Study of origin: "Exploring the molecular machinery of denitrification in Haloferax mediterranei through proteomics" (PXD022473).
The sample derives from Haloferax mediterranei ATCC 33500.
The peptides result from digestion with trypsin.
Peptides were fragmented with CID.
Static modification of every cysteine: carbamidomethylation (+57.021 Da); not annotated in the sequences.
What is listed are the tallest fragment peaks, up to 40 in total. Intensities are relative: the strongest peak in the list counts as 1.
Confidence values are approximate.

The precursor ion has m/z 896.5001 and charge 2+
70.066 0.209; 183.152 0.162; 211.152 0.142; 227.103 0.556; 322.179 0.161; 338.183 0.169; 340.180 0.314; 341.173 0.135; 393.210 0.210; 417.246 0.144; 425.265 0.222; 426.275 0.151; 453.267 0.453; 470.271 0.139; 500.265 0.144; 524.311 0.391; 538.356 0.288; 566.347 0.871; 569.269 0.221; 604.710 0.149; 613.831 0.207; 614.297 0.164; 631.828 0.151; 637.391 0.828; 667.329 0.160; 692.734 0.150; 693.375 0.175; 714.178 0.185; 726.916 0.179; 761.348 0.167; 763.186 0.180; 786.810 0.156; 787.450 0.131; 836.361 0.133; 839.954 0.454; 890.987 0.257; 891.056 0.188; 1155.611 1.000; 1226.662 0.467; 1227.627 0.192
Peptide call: LPELIAPLGDWAVLER (90%)
Molecular formula: C84H134N20O23 | Error: -4.1 ppm | Intensity explained: 62% | Bond coverage: 6 of 15 | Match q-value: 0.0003 | Species: Haloferax mediterranei | Neutral mass: 1790.986 Da | Order not shown by the fragments: P2-E3, P7-V13, L14-R16
Annotated peaks:
70.066 0.209 <Imm-P>; 183.152 0.162 <a2>; 211.152 0.142 <?>; 227.103 0.556 <PE internal>; 322.179 0.161 <b3-H2O>; 338.183 0.169 <?>; 340.180 0.314 <b3>; 341.173 0.135 <?>; 393.210 0.210 <?>; 417.246 0.144 <y3>; 425.265 0.222 <?>; 426.275 0.151 <?>; 453.267 0.453 <b4>; 470.271 0.139 <WAVL internal>; 500.265 0.144 <?>; 524.311 0.391 <?>; 538.356 0.288 <a5>; 566.347 0.871 <b5>; 569.269 0.221 <PLGDW internal>; 604.710 0.149 <?>; 613.831 0.207 <y11^2>; 614.297 0.164 <?>; 631.828 0.151 <?>; 637.391 0.828 <b6>; 667.329 0.160 <?>; 692.734 0.150 <?>; 693.375 0.175 <?>; 714.178 0.185 <?>; 726.916 0.179 <y13^2>; 761.348 0.167 <?>; 763.186 0.180 <?>; 786.810 0.156 <?>; 787.450 0.131 <?>; 836.361 0.133 <?>; 839.954 0.454 <y15^2>; 890.987 0.257 <?>; 891.056 0.188 <?>; 1155.611 1.000 <y10>; 1226.662 0.467 <y11>; 1227.627 0.192 <?>